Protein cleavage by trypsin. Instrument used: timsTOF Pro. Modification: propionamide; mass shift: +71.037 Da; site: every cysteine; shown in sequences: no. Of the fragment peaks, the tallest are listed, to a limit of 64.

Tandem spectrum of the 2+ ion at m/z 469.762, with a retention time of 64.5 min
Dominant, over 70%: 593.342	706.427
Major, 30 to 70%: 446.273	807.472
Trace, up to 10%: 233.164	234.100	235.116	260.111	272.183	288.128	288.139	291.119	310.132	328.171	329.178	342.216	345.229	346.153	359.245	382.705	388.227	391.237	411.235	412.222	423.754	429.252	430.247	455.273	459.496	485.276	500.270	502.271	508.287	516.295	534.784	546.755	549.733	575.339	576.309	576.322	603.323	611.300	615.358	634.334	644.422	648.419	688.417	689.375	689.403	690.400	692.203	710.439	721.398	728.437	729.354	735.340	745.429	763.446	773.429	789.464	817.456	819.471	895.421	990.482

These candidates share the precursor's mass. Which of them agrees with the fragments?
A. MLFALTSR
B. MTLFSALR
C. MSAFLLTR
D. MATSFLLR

Choose B, MTLFSALR.

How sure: secure
Peak identities:
359.245  y3
446.273  y4
593.342  y5
706.427  y6
807.472  y7
342.216  y3-NH3
688.417  y6-H2O
689.403  y6-NH3
789.464  y7-H2O
328.171  b3-H2O